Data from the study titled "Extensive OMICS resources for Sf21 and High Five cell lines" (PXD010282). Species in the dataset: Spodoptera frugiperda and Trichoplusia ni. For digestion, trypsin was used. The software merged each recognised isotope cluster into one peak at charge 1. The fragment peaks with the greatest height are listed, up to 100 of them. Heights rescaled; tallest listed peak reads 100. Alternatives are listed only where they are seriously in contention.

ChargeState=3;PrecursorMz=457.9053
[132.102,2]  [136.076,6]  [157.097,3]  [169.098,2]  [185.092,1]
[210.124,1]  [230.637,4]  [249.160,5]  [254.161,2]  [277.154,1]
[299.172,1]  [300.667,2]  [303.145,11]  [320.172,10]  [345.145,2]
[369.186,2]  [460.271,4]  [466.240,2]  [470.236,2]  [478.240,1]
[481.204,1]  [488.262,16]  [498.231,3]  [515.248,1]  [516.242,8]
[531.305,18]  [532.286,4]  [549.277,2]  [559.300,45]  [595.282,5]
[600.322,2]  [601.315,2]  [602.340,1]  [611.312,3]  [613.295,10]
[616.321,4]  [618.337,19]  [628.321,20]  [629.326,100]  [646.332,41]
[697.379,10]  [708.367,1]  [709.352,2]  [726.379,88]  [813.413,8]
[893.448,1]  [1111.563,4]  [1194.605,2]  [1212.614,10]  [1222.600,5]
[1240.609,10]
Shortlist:
1. YRPAASPPRDEL 99%
Formula: C60H94N18O19; Precursor mass error: -0.1 ppm; Share of listed intensity explained: 87%; Taxon: Trichoplusia ni
Fragment annotation:
132.102 → y1
136.076 → immonium Y
157.097 → internal SP-CO
169.098 → internal PA
185.092 → internal SP
254.161 → internal RP
303.145 → b2-NH3
320.172 → b2
369.186 → internal PRD
460.271 → a4
466.240 → internal PPRD
488.262 → b4
498.231 → internal PRDE
515.248 → y4-NH3
531.305 → a5
559.300 → b5
595.282 → internal PPRDE
611.312 → y5-H2O
618.337 → a6
628.321 → b6-H2O
629.326 → y5
646.332 → b6
708.367 → y6-H2O
709.352 → y6-NH3
726.379 → y6
813.413 → y7
1111.563 → b10
1212.614 → a11
1222.600 → b11-H2O
1240.609 → b11